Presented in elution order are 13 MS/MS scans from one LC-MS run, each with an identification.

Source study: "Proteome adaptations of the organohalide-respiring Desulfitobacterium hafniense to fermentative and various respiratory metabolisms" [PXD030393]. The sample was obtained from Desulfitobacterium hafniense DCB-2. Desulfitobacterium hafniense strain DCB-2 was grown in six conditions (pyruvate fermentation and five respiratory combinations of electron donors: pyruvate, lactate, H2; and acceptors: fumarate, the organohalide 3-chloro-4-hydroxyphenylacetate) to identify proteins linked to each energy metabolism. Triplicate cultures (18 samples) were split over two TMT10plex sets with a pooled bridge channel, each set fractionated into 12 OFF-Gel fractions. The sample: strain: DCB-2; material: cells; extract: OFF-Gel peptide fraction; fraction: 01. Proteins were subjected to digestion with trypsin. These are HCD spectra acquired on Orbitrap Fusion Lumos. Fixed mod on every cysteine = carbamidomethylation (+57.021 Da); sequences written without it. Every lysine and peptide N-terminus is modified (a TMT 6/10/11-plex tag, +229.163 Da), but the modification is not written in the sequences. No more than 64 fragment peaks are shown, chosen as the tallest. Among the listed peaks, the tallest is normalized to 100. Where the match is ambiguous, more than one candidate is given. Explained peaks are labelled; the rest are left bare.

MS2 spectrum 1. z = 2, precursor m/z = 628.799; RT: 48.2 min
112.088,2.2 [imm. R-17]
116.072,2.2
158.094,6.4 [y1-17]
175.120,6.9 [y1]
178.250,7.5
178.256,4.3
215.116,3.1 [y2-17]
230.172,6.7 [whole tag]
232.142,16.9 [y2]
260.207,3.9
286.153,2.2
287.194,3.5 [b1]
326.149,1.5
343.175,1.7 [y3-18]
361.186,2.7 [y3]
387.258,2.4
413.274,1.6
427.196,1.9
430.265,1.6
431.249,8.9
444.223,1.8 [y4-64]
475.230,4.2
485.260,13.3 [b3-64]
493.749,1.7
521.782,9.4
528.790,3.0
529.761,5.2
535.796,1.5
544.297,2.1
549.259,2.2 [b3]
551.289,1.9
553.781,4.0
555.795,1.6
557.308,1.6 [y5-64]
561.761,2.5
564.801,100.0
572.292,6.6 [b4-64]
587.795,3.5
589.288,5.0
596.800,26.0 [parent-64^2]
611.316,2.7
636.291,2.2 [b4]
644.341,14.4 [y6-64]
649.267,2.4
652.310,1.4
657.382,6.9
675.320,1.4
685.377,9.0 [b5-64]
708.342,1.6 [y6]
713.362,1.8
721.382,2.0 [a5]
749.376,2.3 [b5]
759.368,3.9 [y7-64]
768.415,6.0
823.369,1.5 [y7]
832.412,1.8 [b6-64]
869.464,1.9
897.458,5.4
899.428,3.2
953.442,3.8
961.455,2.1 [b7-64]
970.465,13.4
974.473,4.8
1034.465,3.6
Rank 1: GM[Oxidation]DSLM[Oxidation]EGR
Estimated confidence: 90%
Runners-up: -
Calculated mass: 1255.5740 Da

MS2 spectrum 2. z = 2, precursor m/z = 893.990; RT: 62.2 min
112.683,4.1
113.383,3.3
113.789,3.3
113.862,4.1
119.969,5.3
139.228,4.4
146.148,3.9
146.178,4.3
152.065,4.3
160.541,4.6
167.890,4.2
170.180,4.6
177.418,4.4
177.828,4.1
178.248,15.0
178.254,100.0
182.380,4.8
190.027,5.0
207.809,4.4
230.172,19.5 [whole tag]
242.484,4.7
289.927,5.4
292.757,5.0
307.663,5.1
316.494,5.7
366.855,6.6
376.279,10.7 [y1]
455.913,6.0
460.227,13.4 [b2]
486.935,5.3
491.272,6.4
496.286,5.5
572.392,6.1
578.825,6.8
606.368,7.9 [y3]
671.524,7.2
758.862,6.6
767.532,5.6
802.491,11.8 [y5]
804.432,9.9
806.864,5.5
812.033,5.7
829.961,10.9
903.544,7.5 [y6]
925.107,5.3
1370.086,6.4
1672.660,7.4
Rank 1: DDISHSTPVTEK
Estimated confidence: 90%
Runners-up: -
Calculated mass: 1785.9514 Da

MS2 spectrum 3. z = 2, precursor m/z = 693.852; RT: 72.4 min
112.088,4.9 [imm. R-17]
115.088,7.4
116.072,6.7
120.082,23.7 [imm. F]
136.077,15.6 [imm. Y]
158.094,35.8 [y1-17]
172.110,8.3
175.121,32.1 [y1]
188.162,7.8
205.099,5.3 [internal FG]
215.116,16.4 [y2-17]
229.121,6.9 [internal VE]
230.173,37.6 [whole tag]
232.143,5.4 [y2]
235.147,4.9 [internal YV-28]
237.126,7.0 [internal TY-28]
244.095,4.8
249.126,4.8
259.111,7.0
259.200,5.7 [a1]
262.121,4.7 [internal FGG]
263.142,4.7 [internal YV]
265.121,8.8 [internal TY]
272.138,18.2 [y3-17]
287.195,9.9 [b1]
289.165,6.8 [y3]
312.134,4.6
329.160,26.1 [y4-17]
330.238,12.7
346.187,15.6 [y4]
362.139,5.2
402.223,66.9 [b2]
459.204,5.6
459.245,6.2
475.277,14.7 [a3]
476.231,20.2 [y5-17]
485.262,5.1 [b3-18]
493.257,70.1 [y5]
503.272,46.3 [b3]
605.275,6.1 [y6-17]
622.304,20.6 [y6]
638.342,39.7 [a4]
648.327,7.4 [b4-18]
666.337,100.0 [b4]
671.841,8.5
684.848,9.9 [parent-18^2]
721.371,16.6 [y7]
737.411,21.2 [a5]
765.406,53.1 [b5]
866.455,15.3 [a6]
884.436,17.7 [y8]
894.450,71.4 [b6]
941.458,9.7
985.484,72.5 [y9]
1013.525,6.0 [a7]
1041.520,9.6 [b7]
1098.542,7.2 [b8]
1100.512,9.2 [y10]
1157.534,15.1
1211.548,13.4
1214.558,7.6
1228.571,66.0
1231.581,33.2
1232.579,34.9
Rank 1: GDTYVEFGGGR
Estimated confidence: 99%
Runners-up: -
Calculated mass: 1385.6778 Da

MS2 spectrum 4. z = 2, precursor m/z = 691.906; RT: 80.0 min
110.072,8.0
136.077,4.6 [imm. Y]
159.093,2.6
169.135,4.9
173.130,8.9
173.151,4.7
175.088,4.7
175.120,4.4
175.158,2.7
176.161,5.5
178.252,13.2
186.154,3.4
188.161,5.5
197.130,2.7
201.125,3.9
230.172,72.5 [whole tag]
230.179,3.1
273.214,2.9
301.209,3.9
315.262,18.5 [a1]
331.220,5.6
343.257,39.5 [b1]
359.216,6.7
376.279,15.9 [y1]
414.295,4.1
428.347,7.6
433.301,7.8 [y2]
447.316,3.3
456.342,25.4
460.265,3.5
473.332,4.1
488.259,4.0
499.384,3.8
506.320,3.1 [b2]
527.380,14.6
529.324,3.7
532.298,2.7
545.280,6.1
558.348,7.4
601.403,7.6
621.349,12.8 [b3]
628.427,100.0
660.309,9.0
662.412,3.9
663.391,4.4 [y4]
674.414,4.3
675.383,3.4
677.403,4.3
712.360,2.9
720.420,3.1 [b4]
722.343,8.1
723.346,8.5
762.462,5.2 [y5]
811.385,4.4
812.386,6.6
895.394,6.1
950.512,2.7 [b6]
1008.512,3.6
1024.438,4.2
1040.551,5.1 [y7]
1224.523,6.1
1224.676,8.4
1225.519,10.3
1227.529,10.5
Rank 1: LYDVTEGK
Estimated confidence: 99%
Runners-up: -
Calculated mass: 1381.7859 Da

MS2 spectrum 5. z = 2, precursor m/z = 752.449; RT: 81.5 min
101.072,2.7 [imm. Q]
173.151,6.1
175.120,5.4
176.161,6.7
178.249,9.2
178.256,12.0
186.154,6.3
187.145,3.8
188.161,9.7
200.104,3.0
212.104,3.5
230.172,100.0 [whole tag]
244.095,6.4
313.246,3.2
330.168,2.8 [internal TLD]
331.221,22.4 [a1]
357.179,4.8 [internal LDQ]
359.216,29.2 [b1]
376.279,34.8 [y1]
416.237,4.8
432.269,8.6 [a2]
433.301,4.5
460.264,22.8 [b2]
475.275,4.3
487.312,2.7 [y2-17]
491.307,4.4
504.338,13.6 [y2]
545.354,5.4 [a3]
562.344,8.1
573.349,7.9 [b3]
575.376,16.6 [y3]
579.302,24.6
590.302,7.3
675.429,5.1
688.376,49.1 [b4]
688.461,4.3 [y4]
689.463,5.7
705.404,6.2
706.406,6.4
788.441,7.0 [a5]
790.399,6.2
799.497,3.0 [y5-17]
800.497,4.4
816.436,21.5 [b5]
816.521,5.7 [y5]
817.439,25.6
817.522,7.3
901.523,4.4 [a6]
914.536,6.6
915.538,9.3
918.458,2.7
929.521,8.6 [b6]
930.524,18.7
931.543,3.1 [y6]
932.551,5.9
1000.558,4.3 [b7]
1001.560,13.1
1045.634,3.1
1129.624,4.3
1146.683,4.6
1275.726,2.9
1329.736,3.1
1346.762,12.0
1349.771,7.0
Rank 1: ETLDQLAQK
Estimated confidence: 99%
Runners-up: -
Calculated mass: 1502.8710 Da

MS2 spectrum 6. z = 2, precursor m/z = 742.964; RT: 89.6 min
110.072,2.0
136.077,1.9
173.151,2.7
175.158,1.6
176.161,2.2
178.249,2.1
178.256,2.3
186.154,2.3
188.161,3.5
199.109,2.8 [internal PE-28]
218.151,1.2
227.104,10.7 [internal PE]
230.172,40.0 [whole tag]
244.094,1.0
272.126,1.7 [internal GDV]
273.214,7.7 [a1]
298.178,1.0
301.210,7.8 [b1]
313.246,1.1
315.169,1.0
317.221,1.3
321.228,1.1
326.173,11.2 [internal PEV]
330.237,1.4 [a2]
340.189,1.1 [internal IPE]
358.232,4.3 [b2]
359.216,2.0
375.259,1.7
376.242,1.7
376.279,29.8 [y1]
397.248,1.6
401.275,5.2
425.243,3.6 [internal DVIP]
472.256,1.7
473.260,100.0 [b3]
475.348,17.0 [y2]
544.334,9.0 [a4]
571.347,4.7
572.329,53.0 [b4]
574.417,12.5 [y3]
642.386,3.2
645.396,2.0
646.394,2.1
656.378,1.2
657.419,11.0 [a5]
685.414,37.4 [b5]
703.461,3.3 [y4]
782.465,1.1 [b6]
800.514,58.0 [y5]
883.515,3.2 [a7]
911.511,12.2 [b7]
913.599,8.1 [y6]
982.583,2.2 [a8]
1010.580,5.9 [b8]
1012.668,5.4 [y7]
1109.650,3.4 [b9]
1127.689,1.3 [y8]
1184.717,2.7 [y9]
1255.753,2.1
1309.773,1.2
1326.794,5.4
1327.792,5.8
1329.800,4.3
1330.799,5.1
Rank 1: AGDVIPEVVK
Estimated confidence: 99%
Runners-up: -
Calculated mass: 1483.9016 Da

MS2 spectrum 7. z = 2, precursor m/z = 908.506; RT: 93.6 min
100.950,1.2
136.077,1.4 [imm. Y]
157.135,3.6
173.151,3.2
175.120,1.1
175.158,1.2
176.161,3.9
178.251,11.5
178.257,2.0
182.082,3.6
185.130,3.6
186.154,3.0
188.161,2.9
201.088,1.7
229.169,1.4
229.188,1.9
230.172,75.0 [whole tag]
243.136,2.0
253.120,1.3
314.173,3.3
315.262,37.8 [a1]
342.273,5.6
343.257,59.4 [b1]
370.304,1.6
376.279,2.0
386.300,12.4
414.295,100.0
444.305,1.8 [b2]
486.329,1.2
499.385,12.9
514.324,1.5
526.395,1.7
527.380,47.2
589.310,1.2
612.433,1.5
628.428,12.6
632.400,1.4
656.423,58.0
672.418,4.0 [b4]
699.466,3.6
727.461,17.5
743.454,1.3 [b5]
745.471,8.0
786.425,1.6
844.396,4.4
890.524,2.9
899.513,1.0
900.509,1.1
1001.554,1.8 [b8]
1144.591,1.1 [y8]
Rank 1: ITIDASGNYKFE
Estimated confidence: 90%
Runners-up: -
Calculated mass: 1814.9820 Da

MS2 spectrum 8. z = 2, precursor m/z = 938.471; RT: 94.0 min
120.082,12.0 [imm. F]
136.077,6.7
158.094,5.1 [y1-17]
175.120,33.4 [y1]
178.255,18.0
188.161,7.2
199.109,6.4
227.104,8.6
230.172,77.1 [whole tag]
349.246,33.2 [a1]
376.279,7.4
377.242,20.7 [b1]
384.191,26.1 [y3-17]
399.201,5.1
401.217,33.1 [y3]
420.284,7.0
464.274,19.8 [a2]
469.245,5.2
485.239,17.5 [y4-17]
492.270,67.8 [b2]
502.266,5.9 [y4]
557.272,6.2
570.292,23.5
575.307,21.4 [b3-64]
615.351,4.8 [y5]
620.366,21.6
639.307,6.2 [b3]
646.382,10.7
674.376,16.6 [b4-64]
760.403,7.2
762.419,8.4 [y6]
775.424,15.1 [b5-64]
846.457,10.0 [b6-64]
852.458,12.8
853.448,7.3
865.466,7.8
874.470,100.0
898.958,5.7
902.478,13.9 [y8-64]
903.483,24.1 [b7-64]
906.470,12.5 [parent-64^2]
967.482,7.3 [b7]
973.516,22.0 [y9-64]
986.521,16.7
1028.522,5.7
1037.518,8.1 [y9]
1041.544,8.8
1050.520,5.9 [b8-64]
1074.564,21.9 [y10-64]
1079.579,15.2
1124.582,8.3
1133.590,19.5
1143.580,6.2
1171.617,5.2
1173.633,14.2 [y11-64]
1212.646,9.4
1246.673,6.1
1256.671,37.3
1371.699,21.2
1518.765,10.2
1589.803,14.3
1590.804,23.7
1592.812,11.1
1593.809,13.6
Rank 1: FDM[Oxidation]VTAGM[Oxidation]FITPER
Estimated confidence: 99%
Runners-up: -
Calculated mass: 1874.9109 Da

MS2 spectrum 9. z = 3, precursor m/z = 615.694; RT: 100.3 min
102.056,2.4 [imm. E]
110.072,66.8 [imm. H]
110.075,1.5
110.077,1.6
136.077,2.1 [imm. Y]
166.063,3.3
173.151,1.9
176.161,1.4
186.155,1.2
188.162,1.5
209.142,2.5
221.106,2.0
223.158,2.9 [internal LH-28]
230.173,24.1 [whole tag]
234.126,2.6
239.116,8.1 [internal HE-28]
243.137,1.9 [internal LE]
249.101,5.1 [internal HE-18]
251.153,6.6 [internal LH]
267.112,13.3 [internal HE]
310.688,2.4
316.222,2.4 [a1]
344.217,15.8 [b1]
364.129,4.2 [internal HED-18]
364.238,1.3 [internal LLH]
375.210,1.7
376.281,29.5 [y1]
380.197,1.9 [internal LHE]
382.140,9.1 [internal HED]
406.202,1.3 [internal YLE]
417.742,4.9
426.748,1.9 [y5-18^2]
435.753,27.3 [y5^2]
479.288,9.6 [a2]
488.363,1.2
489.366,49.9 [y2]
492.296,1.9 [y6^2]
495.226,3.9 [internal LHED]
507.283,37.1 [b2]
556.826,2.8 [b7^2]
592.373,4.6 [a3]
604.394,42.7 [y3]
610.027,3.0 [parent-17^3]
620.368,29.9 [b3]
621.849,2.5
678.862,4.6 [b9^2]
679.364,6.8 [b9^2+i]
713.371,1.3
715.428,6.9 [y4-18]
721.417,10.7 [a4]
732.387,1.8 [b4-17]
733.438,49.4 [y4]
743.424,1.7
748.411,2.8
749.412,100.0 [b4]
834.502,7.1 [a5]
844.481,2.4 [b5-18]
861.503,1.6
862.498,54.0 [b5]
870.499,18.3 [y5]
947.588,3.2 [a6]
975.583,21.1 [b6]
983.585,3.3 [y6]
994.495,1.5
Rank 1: NYLELLHEDLK
Estimated confidence: 99%
Runners-up: -
Calculated mass: 1844.0449 Da

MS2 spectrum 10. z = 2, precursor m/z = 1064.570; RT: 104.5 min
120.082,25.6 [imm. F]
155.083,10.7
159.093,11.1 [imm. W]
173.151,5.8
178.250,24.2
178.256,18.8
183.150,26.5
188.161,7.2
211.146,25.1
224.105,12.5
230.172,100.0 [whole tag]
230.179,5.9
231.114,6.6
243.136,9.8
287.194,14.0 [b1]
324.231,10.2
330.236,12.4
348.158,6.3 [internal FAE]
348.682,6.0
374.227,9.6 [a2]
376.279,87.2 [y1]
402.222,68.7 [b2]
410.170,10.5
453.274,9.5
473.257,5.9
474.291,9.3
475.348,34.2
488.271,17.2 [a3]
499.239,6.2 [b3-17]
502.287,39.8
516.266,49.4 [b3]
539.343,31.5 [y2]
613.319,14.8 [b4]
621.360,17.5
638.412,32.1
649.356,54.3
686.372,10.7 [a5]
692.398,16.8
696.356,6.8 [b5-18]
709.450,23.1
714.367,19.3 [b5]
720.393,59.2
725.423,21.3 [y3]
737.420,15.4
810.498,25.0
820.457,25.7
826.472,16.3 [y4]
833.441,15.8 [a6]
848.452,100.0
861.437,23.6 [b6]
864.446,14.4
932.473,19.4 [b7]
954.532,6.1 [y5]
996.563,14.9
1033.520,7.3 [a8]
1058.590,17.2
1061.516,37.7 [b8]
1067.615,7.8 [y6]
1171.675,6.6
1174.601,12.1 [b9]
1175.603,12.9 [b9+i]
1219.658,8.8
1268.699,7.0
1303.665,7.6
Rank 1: GDNPTFAELQTWYK
Estimated confidence: 99%
Runners-up: -
Calculated mass: 2127.1043 Da

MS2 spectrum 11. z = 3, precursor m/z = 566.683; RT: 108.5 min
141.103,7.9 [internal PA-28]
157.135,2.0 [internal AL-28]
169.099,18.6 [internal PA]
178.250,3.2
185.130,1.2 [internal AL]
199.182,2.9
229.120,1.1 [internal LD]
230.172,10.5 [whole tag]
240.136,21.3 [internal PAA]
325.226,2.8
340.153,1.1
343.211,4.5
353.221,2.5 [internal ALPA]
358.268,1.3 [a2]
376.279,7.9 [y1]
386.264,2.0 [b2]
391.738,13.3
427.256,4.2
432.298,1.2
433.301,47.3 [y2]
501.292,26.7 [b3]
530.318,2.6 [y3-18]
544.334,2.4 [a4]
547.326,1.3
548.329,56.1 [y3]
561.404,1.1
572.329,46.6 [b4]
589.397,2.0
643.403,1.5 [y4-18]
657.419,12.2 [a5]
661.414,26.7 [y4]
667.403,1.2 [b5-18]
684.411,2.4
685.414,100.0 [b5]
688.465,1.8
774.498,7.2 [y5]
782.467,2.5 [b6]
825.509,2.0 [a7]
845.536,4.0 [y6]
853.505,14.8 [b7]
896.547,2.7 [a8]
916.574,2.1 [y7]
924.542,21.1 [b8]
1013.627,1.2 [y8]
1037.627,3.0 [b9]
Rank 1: GVDALPAALLDGK
Estimated confidence: 99%
Runners-up: -
Calculated mass: 1697.0129 Da

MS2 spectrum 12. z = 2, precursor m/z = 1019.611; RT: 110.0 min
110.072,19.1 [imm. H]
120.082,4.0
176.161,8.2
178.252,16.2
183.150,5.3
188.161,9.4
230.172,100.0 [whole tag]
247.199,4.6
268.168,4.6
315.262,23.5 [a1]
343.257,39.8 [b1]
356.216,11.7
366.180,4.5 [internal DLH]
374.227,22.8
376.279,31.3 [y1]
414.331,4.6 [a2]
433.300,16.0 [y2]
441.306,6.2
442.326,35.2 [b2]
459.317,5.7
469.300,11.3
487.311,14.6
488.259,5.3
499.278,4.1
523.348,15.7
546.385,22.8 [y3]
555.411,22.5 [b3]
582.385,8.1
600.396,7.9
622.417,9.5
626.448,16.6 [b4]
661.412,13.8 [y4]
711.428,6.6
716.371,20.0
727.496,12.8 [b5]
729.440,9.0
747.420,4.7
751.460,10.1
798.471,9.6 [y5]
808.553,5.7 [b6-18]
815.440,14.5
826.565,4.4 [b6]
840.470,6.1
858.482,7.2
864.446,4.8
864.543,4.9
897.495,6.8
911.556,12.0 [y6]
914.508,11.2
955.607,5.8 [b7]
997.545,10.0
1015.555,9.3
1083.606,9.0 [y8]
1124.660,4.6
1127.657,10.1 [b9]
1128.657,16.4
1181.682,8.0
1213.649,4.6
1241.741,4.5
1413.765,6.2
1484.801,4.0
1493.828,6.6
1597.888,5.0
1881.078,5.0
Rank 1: IVLATVEGDLHDIGK
Estimated confidence: 99%
Runners-up: -
Calculated mass: 2037.1876 Da

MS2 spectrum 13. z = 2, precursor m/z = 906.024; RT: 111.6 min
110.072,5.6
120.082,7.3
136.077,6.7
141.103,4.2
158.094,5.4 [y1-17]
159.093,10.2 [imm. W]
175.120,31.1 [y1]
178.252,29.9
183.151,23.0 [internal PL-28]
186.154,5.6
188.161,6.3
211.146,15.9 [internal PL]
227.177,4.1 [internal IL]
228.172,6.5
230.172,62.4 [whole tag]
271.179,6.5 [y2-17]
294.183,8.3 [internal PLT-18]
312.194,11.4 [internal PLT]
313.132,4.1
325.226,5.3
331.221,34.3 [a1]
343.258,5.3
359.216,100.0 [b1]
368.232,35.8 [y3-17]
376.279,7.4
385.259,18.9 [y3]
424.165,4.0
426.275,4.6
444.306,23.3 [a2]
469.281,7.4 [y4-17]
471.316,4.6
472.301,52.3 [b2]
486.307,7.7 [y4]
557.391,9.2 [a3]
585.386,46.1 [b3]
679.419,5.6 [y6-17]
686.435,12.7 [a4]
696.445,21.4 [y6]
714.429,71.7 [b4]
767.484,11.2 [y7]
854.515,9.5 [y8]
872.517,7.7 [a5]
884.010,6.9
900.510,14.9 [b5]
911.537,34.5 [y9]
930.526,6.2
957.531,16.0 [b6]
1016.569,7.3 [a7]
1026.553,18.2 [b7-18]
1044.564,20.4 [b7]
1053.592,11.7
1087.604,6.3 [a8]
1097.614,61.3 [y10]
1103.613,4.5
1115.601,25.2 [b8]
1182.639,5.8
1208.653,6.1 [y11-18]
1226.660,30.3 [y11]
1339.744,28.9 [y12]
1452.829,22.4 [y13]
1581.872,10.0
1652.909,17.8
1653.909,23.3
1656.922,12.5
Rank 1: EILEWGSAPLTPLR
Estimated confidence: 99%
Runners-up: -
Calculated mass: 1810.0192 Da